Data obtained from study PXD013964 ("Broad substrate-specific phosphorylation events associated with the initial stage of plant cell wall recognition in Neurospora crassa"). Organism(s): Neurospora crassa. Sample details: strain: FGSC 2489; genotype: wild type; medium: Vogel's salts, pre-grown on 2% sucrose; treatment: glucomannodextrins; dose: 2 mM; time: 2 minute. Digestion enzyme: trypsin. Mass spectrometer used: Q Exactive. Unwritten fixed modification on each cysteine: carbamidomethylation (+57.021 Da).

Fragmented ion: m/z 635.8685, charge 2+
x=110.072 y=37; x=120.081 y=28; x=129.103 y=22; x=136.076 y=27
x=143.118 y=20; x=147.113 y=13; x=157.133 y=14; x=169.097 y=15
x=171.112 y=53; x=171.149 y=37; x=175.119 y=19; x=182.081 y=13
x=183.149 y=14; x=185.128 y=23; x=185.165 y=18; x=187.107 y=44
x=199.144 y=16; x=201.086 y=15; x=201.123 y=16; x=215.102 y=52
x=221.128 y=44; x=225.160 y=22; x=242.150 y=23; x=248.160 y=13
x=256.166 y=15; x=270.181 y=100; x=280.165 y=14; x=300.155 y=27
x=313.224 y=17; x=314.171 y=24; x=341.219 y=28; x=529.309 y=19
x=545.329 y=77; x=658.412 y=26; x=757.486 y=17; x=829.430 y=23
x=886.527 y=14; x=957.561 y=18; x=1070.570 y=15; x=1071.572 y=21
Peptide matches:
  VDVAEVLPTVTK [confident]
Mods: none | Precursor error: +3.5 ppm | Share of listed intensity explained: 33% | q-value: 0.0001 | Measured neutral mass: 1269.722 Da | Order taken from the database: V1-D2, P8-V10
Identified fragments: 129.103 [y1-18]; 147.113 [y1]; 187.107 [a2]; 215.102 [b2]; 248.160 [y2]; 300.155 [VAE internal]; 314.171 [b3]; 545.329 [y5]; 658.412 [y6]; 757.486 [y7]; 886.527 [y8]; 957.561 [y9]